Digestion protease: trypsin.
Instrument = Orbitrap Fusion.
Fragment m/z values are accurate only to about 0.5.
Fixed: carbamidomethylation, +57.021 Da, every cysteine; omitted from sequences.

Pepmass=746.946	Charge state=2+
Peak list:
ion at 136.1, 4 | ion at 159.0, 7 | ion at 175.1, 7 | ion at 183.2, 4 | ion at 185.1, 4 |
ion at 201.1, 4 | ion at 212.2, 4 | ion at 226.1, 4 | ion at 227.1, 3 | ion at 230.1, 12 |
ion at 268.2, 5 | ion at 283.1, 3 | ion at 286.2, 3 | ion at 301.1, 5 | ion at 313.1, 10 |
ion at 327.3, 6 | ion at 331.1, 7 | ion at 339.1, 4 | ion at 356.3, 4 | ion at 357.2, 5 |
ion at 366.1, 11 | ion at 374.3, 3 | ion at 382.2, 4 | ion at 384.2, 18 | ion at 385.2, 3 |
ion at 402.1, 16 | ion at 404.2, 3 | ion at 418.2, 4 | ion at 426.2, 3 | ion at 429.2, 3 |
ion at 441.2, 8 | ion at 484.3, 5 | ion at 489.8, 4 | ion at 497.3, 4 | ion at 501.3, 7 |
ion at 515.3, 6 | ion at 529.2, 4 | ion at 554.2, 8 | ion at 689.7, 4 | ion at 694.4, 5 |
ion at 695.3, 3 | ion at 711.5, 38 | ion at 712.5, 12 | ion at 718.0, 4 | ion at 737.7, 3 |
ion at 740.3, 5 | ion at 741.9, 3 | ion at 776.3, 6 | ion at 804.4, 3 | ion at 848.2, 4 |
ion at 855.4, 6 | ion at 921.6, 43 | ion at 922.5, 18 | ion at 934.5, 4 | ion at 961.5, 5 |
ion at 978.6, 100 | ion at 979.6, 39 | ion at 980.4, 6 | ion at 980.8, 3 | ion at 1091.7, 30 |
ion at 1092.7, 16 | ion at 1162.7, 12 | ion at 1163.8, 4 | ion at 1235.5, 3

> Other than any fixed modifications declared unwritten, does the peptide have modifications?
No modification to report.

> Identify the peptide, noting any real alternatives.
TGATAIGPIPLPTKR - 0.99

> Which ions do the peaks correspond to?
mz,ion
175.1,y1
404.2,y3
501.3,y4
711.5,y6
921.6,y8
978.6,y9
489.8,y9(2+)
1091.7,y10
1162.7,y11
159.0,b2
230.1,b3
331.1,b4
402.1,b5
515.3,b6
286.2,y2-NH3
484.3,y4-NH3
694.4,y6-NH3
961.5,y9-NH3
212.2,b3-H2O
313.1,b4-H2O
384.2,b5-H2O
497.3,b6-H2O
554.2,b7-H2O
712.5,y6 iso1
922.5,y8 iso1
979.6,y9 iso1
1092.7,y10 iso1
1163.8,y11 iso1

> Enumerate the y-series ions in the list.
y1, y3, y4, y6, y8, y9, y10 and y11.

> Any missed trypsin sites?
Yes, 1: after K14.